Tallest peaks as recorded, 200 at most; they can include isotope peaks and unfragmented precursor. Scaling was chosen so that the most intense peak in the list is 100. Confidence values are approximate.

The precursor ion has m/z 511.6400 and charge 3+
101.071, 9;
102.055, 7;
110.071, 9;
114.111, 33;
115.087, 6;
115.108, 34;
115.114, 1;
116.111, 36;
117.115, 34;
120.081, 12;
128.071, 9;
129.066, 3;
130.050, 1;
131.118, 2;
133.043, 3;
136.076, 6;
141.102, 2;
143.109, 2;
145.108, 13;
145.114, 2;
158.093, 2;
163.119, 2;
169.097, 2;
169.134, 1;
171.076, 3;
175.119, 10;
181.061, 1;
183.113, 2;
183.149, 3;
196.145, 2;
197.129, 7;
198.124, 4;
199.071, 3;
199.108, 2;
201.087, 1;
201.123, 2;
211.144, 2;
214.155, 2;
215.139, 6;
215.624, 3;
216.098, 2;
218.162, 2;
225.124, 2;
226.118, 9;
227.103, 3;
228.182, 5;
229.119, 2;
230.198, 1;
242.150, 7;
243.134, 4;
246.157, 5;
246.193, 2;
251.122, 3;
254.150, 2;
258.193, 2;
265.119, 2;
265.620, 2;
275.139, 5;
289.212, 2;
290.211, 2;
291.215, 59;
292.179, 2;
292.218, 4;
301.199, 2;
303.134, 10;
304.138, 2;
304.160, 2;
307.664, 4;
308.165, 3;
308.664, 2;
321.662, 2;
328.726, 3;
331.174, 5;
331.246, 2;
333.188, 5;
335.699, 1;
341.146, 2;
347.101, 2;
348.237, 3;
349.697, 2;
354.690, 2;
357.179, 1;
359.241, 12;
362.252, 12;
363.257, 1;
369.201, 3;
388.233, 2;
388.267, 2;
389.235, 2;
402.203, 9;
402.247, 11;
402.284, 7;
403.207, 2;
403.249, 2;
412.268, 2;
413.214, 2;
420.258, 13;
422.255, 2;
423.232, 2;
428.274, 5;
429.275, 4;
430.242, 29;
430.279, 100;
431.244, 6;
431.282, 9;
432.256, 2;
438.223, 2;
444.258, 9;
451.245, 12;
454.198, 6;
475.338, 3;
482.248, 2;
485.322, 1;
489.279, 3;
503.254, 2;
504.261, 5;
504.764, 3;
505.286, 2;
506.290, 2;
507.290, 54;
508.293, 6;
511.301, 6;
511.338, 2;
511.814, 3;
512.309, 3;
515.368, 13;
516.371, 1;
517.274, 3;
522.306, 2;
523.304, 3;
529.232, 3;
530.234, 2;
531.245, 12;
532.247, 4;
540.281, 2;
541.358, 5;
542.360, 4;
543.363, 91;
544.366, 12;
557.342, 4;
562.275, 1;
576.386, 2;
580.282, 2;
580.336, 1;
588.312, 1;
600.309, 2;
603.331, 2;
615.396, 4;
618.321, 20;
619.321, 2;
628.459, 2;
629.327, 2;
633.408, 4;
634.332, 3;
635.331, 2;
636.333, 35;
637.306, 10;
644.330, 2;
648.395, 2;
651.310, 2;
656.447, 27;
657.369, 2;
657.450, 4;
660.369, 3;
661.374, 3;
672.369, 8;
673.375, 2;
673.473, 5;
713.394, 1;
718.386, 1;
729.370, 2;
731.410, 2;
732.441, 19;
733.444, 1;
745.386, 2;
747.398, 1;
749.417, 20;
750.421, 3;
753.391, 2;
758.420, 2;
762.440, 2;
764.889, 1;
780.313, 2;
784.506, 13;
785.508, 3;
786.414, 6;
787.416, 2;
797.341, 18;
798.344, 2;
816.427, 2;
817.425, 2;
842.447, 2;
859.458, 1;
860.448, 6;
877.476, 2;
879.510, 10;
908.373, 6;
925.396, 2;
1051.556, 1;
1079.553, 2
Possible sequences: {"[iTRAQ4plex]-TLAILQIESEK[iTRAQ4plex]": 0.99}
Mods: an iTRAQ 4-plex tag on the N-terminus and an iTRAQ 4-plex tag on K11
Peak identities: 101.07 Q immonium, 102.06 E immonium, 114.11 tag reporter, 115.11 tag reporter, 115.11 tag reporter, 116.11 tag reporter, 117.12 tag reporter, 145.11 whole tag, 214.16 internal LQ-28, 215.14 internal IE-28, 218.16 a1, 225.12 internal IE-18, 242.15 internal LQ, 243.13 internal IE, 246.16 b1, 254.15 y3^2, 291.22 y1, 292.22 y1 isotope, 331.25 a2, 359.24 b2, 402.25 y2-18, 402.28 a3, 403.25 y2-18 isotope, 412.27 b3-18, 420.26 y2, 430.28 b3, 431.28 b3 isotope, 489.28 y3-18, 507.29 y3, 508.29 y3 isotope, 515.37 a4, 516.37 a4 isotope, 543.36 b4, 544.37 b4 isotope, 618.32 y4-18, 619.32 y4-18 isotope, 636.33 y4, 656.45 b5, 657.45 b5 isotope, 731.41 y5-18, 749.42 y5, 750.42 y5 isotope, 784.51 b6, 785.51 b6 isotope, 859.46 y6-18, 860.45 y6-17, 877.48 y6

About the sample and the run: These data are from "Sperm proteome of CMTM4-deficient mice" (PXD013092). The sample analysed here came from Mus musculus. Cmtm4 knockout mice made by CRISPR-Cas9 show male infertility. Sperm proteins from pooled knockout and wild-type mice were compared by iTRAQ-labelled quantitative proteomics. Sample conditions: material: sperm; itraq mix: Cmtm4 knockout and wild type. Digestion of the proteins employed trypsin. Spectra were acquired on Q Exactive.